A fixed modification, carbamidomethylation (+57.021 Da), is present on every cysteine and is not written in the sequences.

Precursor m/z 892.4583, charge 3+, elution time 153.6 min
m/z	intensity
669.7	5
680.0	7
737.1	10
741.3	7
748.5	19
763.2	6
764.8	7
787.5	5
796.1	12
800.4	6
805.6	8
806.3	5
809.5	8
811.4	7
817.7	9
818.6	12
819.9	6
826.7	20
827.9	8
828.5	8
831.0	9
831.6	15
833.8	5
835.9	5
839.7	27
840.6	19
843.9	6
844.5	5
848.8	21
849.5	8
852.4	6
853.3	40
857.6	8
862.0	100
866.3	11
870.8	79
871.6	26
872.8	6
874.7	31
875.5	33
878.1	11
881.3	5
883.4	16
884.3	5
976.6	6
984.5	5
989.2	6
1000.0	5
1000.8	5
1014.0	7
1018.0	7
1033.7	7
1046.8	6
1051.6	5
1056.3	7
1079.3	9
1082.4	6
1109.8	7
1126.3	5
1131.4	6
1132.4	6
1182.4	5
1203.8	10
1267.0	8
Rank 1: (+43.01)-VIGISDANGGLYNPDGLDIPYLLDK
How sure: very low, 20%
Close rivals: (+43.01)-VIGISDANGGLYNPDGIDIPYLLDK, very low, 20%
Leucine and isoleucine cannot be told apart here.
Precursor neutral mass: 2674.353 Da
Annotated peaks (best match):
669.7	5	?
680.0	7	?
737.1	10	y13++
741.3	7	?
748.5	19	y6+
763.2	6	?
764.8	7	?
787.5	5	?
796.1	12	?
800.4	6	?
805.6	8	?
806.3	5	?
809.5	8	?
811.4	7	?
817.7	9	?
818.6	12	y14++
819.9	6	?
826.7	20	?
827.9	8	?
828.5	8	?
831.0	9	?
831.6	15	?
833.8	5	?
835.9	5	?
839.7	27	?
840.6	19	?
843.9	6	?
844.5	5	?
848.8	21	?
849.5	8	?
852.4	6	?
853.3	40	?
857.6	8	?
862.0	100	?
866.3	11	y15-H2O++
870.8	79	b9+
871.6	26	b9+ isotope
872.8	6	?
874.7	31	?
875.5	33	?
878.1	11	?
881.3	5	?
883.4	16	?
884.3	5	?
976.6	6	y8+
984.5	5	?
989.2	6	y18++
1000.0	5	?
1000.8	5	?
1014.0	7	?
1018.0	7	?
1033.7	7	?
1046.8	6	?
1051.6	5	?
1056.3	7	?
1079.3	9	?
1082.4	6	y20++
1109.8	7	?
1126.3	5	?
1131.4	6	?
1132.4	6	?
1182.4	5	y22++
1203.8	10	b12+
1267.0	8	?

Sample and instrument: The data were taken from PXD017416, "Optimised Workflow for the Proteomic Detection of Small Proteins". Sample organism: Bacillus subtilis subsp. subtilis str. 168. Sample details: strain: 168 trp+; material: cells; extract: Lys-C digest; method: LTQ Orbitrap Elite, CID. Dissociation method: CID. Fragment m/z values are accurate only to about 0.5.